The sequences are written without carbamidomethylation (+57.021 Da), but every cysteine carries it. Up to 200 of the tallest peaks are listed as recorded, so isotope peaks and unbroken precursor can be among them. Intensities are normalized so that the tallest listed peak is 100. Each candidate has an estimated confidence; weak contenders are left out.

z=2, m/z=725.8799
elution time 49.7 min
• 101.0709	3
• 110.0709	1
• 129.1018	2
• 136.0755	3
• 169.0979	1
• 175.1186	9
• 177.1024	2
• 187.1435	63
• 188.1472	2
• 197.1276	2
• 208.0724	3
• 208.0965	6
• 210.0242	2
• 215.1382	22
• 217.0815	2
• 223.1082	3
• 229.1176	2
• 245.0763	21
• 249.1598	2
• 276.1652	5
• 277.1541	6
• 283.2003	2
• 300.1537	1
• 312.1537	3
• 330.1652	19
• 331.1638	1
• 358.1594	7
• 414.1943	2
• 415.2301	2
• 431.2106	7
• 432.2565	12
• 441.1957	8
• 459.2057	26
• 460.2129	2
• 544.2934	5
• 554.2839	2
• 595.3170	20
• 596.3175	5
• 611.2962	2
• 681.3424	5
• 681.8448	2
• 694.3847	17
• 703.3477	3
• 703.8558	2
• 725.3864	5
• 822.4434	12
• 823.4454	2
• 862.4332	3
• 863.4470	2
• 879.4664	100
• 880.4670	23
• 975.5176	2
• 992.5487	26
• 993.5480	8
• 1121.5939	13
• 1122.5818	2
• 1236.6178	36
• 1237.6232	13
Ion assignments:
mz,ion
175.1186,y1 +R
276.1652,y2 +T
432.2565,y4 +GV
595.3170,y5 +Y
694.3847,y6 +V
822.4434,y7 +Q
879.4664,y8 +G
992.5487,y9 +I
1121.5939,y10 +E
1236.6178,y11 +D
215.1382,b2 +TL
330.1652,b3 +D
459.2057,b4 +E
415.2301,y4-NH3
862.4332,y8-NH3
975.5176,y9-NH3
197.1276,b2-H2O
312.1537,b3-H2O
441.1957,b4-H2O
554.2839,b5-H2O
611.2962,b6-H2O
187.1435,a2
431.2106,a4
217.0815,internal-DE-CO
229.1176,internal-LD
245.0763,internal-DE
300.1537,internal-EIG
358.1594,internal-LDE
101.0709,immonium Q
136.0755,immonium Y
188.1472,a2 iso1
460.2129,b4 iso1
596.3175,y5 iso1
823.4454,y7 iso1
880.4670,y8 iso1
993.5480,y9 iso1
1237.6232,y11 iso1
Shortlist:
* TLDEIGQVYGVTR (high, 99%)
Molecular formula: C63H103N17O22
Monoisotopic mass: 1449.7464 Da
Error: -0.8 ppm
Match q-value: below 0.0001
Taxon: Amycolatopsis mediterranei

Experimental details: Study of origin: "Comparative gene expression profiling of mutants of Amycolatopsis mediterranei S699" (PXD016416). The sample analysed here came from Amycolatopsis mediterranei S699. Sample conditions: material: cells. Protein cleavage by trypsin. Acquired on Q Exactive.